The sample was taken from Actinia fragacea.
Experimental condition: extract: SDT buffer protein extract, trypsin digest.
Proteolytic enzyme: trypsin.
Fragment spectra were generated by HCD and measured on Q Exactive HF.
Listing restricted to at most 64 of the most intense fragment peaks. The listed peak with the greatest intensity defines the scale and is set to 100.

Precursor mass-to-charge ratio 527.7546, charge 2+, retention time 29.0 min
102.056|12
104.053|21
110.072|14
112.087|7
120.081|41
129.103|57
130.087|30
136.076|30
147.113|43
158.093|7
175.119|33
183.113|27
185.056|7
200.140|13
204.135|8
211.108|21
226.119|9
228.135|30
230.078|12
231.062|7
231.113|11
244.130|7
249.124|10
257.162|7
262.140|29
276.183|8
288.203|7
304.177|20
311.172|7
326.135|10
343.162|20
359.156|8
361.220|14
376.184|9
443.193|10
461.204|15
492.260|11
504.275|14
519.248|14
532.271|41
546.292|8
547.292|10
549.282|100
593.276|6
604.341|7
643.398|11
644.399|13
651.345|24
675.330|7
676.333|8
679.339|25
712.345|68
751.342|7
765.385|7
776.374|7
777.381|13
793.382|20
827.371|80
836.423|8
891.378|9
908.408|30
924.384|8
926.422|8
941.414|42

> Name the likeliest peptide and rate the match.
- LNDYGMSVR, very high

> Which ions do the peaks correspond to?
{"175.119": "y1", "361.220": "y3", "492.260": "y4", "549.282": "y5", "712.345": "y6", "827.371": "y7", "941.414": "y8", "228.135": "b2", "343.162": "b3", "158.093": "y1-17", "257.162": "y2-17", "924.384": "y8-17", "211.108": "b2-17", "326.135": "b3-17", "200.140": "a2", "230.078": "int(ND)", "104.053": "Imm-M", "112.087": "Imm-R-17", "136.076": "Imm-Y"}

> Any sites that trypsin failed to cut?
No missed cleavages.

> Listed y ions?
y1, y3, y4, y5, y6, y7 and y8.

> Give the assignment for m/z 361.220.
The identity of the m/z 361.220 peak is y3: the last 3 residues (SVR), charge 1+.

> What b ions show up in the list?
b2 and b3.